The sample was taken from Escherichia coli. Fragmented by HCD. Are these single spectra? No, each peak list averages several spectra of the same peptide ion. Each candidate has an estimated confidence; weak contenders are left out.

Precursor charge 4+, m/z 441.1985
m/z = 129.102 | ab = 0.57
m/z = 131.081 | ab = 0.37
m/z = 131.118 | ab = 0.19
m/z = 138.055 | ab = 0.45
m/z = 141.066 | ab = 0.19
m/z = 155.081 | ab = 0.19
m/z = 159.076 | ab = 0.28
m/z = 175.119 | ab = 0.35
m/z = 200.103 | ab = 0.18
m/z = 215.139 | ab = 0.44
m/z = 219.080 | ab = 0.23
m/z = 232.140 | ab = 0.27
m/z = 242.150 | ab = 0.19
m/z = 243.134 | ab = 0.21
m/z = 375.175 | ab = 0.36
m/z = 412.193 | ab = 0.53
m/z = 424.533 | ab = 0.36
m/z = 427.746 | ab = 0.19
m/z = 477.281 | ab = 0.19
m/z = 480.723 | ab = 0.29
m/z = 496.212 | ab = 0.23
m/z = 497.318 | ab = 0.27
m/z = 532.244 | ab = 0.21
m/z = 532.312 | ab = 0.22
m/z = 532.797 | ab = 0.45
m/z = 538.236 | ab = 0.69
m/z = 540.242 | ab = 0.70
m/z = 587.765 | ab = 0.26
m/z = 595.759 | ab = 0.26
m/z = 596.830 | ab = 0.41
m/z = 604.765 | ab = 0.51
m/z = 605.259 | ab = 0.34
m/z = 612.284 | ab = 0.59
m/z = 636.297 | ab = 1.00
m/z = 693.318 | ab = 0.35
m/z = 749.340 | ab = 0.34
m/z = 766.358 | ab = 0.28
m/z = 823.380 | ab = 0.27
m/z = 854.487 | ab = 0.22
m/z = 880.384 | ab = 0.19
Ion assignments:
mz,ion
175.12,y1 +R
232.14,y2 +G
532.24,y6
823.38,y8 +PH(cam)
412.19,y8 2+
480.72,y9 2+ +H
538.24,y10 2+ +D
587.77,y11 2+ +V
636.30,y12 2+ +P
424.53,y12 3+
693.32,y13 2+ +N
159.08,b2 +GT
141.07,b2-H2O
131.08,a2
Peptide call: GTAM(ox)NPVDHPH(cam)GGGEGR
Conf.: 0.80
Runners-up: GTAM(ox)NPVDH(cam)PHGGGEGR - 0.10; GTAM(ox)NPVDHPHGGGE(cam)GR - 0.05
The peaks do not settle the modification site.